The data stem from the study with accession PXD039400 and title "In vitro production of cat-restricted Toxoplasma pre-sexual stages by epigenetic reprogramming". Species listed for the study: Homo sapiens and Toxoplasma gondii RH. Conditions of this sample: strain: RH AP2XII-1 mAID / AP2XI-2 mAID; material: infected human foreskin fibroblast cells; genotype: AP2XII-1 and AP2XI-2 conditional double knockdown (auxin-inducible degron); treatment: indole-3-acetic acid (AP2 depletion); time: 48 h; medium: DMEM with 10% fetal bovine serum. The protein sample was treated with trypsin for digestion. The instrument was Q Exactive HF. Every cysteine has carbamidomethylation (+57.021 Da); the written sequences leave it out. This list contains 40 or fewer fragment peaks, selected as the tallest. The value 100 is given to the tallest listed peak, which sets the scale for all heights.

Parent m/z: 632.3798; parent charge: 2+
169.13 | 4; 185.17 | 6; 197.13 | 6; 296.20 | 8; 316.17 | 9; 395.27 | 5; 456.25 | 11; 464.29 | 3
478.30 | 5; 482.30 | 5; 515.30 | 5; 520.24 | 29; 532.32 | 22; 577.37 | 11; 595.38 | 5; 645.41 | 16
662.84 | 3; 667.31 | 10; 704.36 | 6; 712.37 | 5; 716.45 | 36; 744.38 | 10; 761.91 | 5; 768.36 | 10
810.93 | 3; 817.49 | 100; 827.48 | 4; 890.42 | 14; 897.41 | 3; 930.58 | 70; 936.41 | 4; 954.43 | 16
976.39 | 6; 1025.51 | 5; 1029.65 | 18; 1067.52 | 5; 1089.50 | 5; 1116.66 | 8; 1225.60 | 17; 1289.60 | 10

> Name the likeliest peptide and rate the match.
FSVLTALPLFR
Est. probability: 99%

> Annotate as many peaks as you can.
  532.32 y4
  645.41 y5
  716.45 y6
  817.49 y7
  930.58 y8
  1029.65 y9
  515.30 y4-17
  316.17 b3-18
  395.27 int(ALPL)

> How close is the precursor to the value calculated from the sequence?
The calculated m/z is 632.3766, so the error is +5.0 ppm.

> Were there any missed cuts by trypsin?
Missed sites: 0.